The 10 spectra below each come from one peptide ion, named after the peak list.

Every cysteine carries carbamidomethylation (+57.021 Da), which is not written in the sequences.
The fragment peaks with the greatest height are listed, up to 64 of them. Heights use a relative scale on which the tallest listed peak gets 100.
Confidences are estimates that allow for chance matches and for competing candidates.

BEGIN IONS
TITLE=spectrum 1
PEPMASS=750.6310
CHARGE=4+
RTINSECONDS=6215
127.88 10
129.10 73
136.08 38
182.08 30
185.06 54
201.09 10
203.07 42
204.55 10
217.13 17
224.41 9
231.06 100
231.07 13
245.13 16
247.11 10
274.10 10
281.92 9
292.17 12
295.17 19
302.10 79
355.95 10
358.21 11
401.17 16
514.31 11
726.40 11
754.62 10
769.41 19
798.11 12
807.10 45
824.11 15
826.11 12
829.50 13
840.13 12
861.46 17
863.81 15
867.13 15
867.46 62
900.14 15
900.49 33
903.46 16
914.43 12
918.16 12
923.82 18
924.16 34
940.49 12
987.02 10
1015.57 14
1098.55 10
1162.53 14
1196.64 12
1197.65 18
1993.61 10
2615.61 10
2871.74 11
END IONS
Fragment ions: y(1) +Y at 182.08; y(2) +L at 295.17; y(9) at 1196.64; y(15)++ at 987.02; y(19)+++ at 824.11; y(20)+++ +E at 867.13; y(21)+++ +V at 900.14; y(22)+++ +A at 923.82; b(2) +DD at 231.06; b(3) +A at 302.10; b(4) +V at 401.17; b(8) at 914.43; a(2) at 203.07; a(3) at 274.10; internal-PFL at 358.21; imm. Y at 136.08; y(22)+++ isotope at 924.16
Match: DDAVEERVINEEYKIWKKNTPFLY, 90%
Protein match: Probable histone-binding protein Caf1 (LOC113509042, A0A7E5X604) | Precursor neutral mass: 2998.495 Da

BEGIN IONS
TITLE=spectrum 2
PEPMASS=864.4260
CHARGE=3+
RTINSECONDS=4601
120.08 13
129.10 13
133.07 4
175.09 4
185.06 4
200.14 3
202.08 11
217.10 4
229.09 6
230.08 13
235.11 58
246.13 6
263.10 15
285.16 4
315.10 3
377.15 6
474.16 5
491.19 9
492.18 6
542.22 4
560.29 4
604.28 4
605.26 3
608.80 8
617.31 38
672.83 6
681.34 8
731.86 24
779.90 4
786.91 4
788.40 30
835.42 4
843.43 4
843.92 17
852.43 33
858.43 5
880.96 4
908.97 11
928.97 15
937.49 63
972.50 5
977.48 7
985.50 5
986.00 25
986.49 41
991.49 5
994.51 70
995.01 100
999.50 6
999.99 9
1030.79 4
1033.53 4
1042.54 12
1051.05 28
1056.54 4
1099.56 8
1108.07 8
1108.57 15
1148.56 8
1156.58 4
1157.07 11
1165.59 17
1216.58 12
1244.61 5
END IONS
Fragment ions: y(12)++ at 617.31; y(13)++ +Q at 681.34; y(14)++ +T at 731.86; y(15)++ +L at 788.40; y(16)++ +Q at 852.43; y(17)++ +L at 908.97; y(18)++ +G at 937.49; y(19)++ +N at 994.51; y(20)++ +I at 1051.05; y(21)++ +N at 1108.07; b(2) +DF at 263.10; b(3) +N at 377.15; b(4) +N at 491.19; b(5) +I at 604.28; y(12)-NH3 at 1216.58; y(12)-NH3++ at 608.80; y(13)-NH3++ at 672.83; y(15)-NH3++ at 779.90; y(16)-H2O++ at 843.43; y(16)-NH3++ at 843.92; y(18)-NH3++ at 928.97; y(19)-H2O++ at 985.50; y(19)-NH3++ at 986.00; y(20)-NH3++ at 1042.54; y(21)-NH3++ at 1099.56; y(22)-NH3++ at 1156.58; b(4)-NH3 at 474.16; a(2) at 235.11; prec-H2O+++ at 858.43; internal-NN at 229.09; internal-ING at 285.16; imm. F at 120.08; y(19)-NH3++ isotope at 986.49; y(19)++ isotope at 995.01; y(21)++ isotope at 1108.57
Match: DFNNINGLQLTQPATQGGYGGRRN, 90%
Protein match: Small ribosomal subunit protein eS17 (LOC113506555, A0A7E5WY31) | Precursor neutral mass: 2590.256 Da

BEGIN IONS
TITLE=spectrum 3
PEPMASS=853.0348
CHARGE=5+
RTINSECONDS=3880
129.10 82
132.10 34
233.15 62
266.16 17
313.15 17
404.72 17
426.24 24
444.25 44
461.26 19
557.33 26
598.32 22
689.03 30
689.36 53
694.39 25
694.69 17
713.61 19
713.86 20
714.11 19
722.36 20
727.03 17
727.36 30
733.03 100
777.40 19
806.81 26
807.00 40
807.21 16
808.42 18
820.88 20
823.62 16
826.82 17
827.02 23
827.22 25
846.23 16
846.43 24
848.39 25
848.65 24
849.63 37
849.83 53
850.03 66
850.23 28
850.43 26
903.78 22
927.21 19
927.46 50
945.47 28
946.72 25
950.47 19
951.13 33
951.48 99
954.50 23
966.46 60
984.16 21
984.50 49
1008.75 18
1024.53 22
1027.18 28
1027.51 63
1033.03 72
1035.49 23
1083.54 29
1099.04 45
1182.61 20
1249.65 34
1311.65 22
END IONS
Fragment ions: y(1) +L at 132.10; y(2) +T at 233.15; y(4) +VE at 461.26; y(5) +H at 598.32; y(8) +NNK at 954.50; y(9) +E at 1083.54; y(10) +V at 1182.61; y(11) +E at 1311.65; y(18)++ at 984.50; y(19)++ +P at 1033.03; y(19)+++ at 689.03; y(21)+++ +HK at 777.40; b(4) at 444.25; b(5) +I at 557.33; b(6) +H at 694.39; b(7)++ +N at 404.72; b(11) at 1249.65; b(12)++ +Q at 689.36; b(17)++ at 966.46; b(19)++ +HK at 1099.04; b(19)+++ at 733.03; b(24)+++ at 903.78; b(25)+++ +A at 927.46; b(26)+++ +A at 951.13; b(27)+++ +V at 984.16; b(28)+++ +E at 1027.18; y(19)-NH3++ at 1024.53; b(3)-H2O at 313.15; b(4)-H2O at 426.24; prec-NH3^5 at 849.63; internal-HK at 266.16; prec-NH3^5 isotope at 849.83; prec-NH3^5 2nd isotope at 850.03; prec-NH3^5 3rd isotope at 850.23; b(28)+++ isotope at 1027.51
Match: DSKLIHNLVNDQHTNSDHKPTNTVAAVEVENNKHVETL, 99%
Precursor neutral mass: 4260.138 Da

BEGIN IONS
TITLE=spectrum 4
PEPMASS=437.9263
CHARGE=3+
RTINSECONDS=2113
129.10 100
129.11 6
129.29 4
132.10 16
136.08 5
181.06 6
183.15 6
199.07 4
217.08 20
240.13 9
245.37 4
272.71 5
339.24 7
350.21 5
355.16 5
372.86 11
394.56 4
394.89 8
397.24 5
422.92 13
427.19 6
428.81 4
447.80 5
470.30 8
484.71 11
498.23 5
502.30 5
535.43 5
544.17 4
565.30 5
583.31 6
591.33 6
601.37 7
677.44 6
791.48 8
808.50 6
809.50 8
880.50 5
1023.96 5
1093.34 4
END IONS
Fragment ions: y(1) +L at 132.10; y(4) +KQN at 502.30; y(5) +V at 601.37; y(8)++ +PIK at 470.30; b(5) at 583.31; b(3)-H2O at 355.16; b(5)-H2O at 565.30; a(2) at 217.08
Match: DEKPIKVKQNL, 99%
Protein match: Centrosome-associated zinc finger protein CP190 (LOC113503303, A0A7E5WJU0) | Precursor neutral mass: 1310.757 Da

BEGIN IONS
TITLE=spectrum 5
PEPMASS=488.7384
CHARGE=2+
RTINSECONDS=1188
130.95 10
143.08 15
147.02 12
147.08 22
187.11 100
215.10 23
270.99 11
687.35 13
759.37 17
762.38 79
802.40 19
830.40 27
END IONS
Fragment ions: y(2) +AG at 147.08; y(8) at 762.38; b(2) +DV at 215.10; b(7) at 759.37; b(8) +A at 830.40; a(2) at 187.11; a(8) at 802.40; internal-AA at 143.08
Match: DVSERATAAG, 90%
Protein match: ubiquitinyl hydrolase 1 (LOC113501340, A0A7E5WC24) | Precursor neutral mass: 975.462 Da

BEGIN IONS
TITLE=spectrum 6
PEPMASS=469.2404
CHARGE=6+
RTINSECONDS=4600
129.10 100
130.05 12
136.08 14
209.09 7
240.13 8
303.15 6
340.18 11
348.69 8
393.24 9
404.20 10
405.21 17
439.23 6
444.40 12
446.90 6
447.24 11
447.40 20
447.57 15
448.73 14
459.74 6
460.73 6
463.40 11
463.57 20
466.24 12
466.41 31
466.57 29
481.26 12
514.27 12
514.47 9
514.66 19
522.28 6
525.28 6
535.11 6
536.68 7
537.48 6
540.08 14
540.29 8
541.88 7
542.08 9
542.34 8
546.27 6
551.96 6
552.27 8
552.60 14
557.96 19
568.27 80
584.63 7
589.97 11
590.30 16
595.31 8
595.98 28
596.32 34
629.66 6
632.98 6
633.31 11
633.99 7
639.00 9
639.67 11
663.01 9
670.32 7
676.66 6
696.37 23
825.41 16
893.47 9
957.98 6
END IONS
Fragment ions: y(3) +RTE at 405.21; y(4) +Y at 568.27; y(5) +K at 696.37; y(5)++ at 348.69; y(6) +E at 825.41; y(7)++ +A at 448.73; y(13)+++ at 552.27; y(14)+++ +I at 589.97; y(15)+++ +E at 632.98; b(7)++ at 393.24; b(9)++ +EE at 522.28; b(12)+++ +IER at 481.26; b(14)+++ +MV at 557.96; b(15)++ +N at 893.47; b(15)+++ at 595.98; b(16)++ +E at 957.98; b(16)+++ at 639.00; y(1)-H2O at 130.05; y(5)-NH3++ at 340.18; y(6)-H2O++ at 404.20; prec-H2O^6 at 466.24; prec-NH3^6 at 466.41; imm. Y at 136.08; prec-NH3^6 isotope at 466.57; y(13)+++ isotope at 552.60; y(14)+++ isotope at 590.30; b(15)+++ isotope at 596.32; y(15)+++ isotope at 633.31
Match: DKGRLSKEEIERMVNEAEKYRTE, 99%
Precursor neutral mass: 2809.399 Da

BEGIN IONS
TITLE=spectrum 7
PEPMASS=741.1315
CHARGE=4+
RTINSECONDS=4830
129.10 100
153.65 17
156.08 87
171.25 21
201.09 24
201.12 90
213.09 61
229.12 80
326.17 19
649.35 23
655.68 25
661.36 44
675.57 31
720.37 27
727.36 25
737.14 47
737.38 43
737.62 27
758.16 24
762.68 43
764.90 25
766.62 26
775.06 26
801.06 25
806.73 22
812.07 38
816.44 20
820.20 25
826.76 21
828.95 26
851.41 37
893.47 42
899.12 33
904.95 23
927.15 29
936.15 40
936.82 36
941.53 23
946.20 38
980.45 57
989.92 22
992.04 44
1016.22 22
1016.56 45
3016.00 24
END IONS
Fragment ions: y(1) +H at 156.08; y(6) at 727.36; y(13)++ at 764.90; y(14)++ +K at 828.95; y(15)++ +E at 893.47; y(17)+++ +PV at 661.36; b(2) +DL at 229.12; b(6) at 720.37; b(7) +M at 851.41; b(8) +E at 980.45; b(21)+++ at 826.76; b(24)+++ +SQI at 936.15; a(2) at 201.12; internal-EPV at 326.17
Match: DLFRSTMEPVEKSLRDAKMDKSQIH, 90%
Precursor neutral mass: 2960.497 Da

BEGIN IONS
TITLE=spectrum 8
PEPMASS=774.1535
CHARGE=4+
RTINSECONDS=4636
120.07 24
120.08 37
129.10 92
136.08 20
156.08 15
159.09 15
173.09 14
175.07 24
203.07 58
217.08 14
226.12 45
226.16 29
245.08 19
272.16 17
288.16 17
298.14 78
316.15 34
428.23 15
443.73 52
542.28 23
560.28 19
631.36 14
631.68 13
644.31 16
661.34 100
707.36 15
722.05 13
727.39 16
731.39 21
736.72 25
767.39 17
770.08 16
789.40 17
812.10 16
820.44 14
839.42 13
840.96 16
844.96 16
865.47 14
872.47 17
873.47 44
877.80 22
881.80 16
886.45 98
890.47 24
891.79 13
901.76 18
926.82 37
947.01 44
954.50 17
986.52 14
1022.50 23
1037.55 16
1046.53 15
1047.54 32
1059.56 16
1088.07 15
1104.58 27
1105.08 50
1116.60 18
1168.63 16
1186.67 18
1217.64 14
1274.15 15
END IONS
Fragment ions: y(1) +T at 120.07; y(6) at 661.34; y(7) +Q at 789.40; y(8) +P at 886.45; y(8)++ at 443.73; y(23)+++ at 877.80; y(24)+++ +F at 926.82; b(2) +DS at 203.07; b(3) +L at 316.15; b(9) at 1022.50; b(10)++ +P at 560.28; b(19)++ at 1104.58; b(19)+++ at 736.72; y(2)-NH3 at 217.08; y(6)-NH3 at 644.31; b(3)-H2O at 298.14; a(2) at 175.07; a(3) at 288.16; internal-PQ at 226.12; internal-PK at 226.16; internal-PKMA at 428.23; internal-PKMAN at 542.28; imm. F at 120.08; imm. W at 159.09; b(19)++ isotope at 1105.08
Match: DSLFGSWKTPSKEKKNFNLPQPKMANT, 90%
Protein match: 60S ribosomal protein L4 (LOC113508986, A0A7E5X5U8) | Precursor neutral mass: 3092.585 Da

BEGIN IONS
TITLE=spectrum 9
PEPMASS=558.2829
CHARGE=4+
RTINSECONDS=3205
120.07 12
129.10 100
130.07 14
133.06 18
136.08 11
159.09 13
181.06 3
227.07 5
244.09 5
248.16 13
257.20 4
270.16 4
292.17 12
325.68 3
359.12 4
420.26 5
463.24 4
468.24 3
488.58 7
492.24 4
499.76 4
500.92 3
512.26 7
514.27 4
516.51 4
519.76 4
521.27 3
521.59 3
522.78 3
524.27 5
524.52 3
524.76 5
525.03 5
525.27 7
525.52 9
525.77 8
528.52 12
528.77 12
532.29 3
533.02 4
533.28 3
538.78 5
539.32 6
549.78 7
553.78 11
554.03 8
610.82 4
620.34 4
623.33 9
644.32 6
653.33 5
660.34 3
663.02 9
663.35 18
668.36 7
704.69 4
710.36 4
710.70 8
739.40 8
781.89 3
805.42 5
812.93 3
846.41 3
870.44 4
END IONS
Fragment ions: y(1) +T at 120.07; y(2) +K at 248.16; y(4) +YK at 539.32; y(4)++ at 270.16; y(5) +E at 668.36; y(6) +A at 739.40; y(7)++ +W at 463.24; y(15)+++ at 663.02; b(2) +DQ at 244.09; b(3) +D at 359.12; b(8)++ at 524.76; b(10)++ +KE at 653.33; b(12)++ +WA at 781.89; b(12)+++ at 521.59; b(13)++ +E at 846.41; y(5)-H2O++ at 325.68; b(2)-NH3 at 227.07; b(10)-H2O++ at 644.32; prec-H2O++++ at 553.78; prec-NH3++++ at 554.03; internal-YKK at 420.26; internal-AEYK at 492.24; imm. Y at 136.08; imm. W at 159.09; y(15)+++ isotope at 663.35
Match: DQDKERYIKEWAEYKKT, 99%
Protein match: High mobility group protein 20A (LOC113499039, A0A7E5W3G0) | Precursor neutral mass: 2229.102 Da

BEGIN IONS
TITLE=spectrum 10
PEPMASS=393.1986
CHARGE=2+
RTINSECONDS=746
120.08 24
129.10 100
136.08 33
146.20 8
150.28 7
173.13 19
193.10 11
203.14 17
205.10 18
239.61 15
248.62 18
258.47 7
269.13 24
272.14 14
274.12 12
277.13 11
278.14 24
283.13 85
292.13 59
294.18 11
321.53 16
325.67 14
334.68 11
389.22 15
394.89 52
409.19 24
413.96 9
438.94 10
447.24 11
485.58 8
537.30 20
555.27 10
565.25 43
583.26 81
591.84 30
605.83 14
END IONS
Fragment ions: y(2) +LA at 203.14; b(2) +DR at 272.14; b(3) +H at 409.19; b(4)++ +S at 248.62; b(5) +S at 583.26; b(5)++ at 292.13; b(4)-H2O++ at 239.61; b(5)-H2O at 565.25; b(5)-H2O++ at 283.13; a(5) at 555.27
Match: DRHSSLA, 95%
Protein match: Clathrin heavy chain (LOC113493842, A0A7E5VH70) | Precursor neutral mass: 784.383 Da

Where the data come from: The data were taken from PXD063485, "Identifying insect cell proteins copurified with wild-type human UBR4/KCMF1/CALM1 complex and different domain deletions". This sample is of Trichoplusia ni origin. The sample: strain: High Five cells; material: purified recombinant human UBR4/KCMF1/CALM1 complex with copurified insect proteins; extract: HisTrap affinity and size-exclusion purification. Digestion of the proteins employed Asp-N. Fragmentation: HCD; instrument: Orbitrap Exploris 480.